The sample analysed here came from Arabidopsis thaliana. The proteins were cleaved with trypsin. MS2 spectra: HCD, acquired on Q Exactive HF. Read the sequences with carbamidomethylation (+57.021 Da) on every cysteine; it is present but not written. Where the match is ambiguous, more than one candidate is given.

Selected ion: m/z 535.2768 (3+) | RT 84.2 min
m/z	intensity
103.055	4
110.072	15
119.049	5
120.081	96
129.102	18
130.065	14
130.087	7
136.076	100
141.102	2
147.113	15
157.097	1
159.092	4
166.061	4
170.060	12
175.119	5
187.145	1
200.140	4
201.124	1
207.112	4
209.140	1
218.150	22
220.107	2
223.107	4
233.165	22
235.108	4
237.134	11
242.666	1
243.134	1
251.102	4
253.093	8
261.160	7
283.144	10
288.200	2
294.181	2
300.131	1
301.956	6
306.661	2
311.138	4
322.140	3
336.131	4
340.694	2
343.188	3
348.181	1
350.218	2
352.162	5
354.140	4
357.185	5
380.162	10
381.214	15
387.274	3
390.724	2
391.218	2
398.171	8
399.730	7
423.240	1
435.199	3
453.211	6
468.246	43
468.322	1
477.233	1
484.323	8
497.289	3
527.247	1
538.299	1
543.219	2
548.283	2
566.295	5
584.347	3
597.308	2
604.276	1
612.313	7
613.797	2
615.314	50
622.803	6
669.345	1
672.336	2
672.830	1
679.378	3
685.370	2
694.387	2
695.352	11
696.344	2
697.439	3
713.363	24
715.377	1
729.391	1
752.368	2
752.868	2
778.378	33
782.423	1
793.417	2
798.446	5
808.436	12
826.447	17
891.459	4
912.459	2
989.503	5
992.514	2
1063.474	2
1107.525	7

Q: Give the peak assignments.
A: 147.11 = y1, 218.15 = y2, 381.21 = y3, 468.25 = y4, 615.31 = y5, 778.38 = y6, 891.46 = y7, 992.51 = y8, 622.80 = y10^2, 672.34 = y11^2, 261.16 = b2, 497.29 = b4, 612.31 = b5, 306.66 = b5^2, 713.36 = b6, 357.19 = b6^2, 826.45 = b7, 989.50 = b8, 129.10 = y1-H2O, 130.09 = y1-NH3, 200.14 = y2-H2O, 201.12 = y2-NH3, 597.31 = y5-H2O, 613.80 = y10-H2O^2, 695.35 = b6-H2O, 348.18 = b6-H2O^2, 808.44 = b7-H2O, 233.17 = a2, 685.37 = a6, 798.45 = a7, 207.11 = internal FS-CO, 209.14 = internal VH-CO, 223.11 = internal SY-CO, 235.11 = internal FS, 237.13 = internal VH, 251.10 = internal SY, 253.09 = internal HD, 283.14 = internal YF-CO, 311.14 = internal YF, 322.14 = internal SYA, 336.13 = internal HDT-H2O, 350.22 = internal LVH, 352.16 = internal VHD, 354.14 = internal HDT, 380.16 = internal YFS-H2O, 398.17 = internal YFS, 453.21 = internal VHDT, 110.07 = imm H, 120.08 = imm F, 136.08 = imm Y

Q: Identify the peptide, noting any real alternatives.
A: FLVHDTLYFSYAK [0.99]

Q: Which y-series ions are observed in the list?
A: y1, y2, y3, y4, y5, y6, y7, y8, y10 and y11.

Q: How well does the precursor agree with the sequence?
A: Against the calculated m/z of 535.2767, the error is +0.2 ppm.

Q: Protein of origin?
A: Early nodulin-like protein 2 (ENODL2, Q9T076), residues 56 to 68 (other genes whose proteins hold it: 2).